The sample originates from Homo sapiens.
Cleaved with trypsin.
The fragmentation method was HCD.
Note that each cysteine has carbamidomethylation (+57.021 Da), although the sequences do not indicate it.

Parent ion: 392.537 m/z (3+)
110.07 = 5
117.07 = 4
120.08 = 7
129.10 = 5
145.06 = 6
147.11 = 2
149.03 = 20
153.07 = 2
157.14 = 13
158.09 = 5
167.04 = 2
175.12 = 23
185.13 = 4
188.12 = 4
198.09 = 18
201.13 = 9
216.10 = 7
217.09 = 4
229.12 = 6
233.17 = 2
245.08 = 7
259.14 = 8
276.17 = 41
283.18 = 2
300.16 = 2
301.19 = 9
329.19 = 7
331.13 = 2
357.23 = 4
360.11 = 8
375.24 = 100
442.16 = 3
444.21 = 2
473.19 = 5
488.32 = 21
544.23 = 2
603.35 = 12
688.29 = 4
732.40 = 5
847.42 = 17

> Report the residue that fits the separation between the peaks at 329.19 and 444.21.
Gap 115.02: aspartate (D), residue mass 115.03.

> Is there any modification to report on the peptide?
No, there is none to report.

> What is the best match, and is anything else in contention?
GSAIDEDIVTR, near certain

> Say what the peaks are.
117.07 [a2]; 145.06 [b2]; 157.14 [int. AI-28]; 158.09 [y1-17]; 175.12 [y1]; 185.13 [int. AI]; 188.12 [y3^2+]; 198.09 [b3-18]; 201.13 [int. VT]; 216.10 [b3]; 217.09 [int. DE-28]; 229.12 [int. ID]; 245.08 [int. DE]; 259.14 [y2-17]; 276.17 [y2]; 300.16 [int. AID]; 301.19 [a4]; 329.19 [b4]; 357.23 [y3-18]; 360.11 [int. DED]; 375.24 [y3]; 444.21 [b5]; 473.19 [int. IDED]; 488.32 [y4]; 603.35 [y5]; 688.29 [b7]; 732.40 [y6]; 847.42 [y7]

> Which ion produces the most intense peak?
m/z 375.24 is assigned as y3, that is, the last 3 residues (VTR), charge 1+.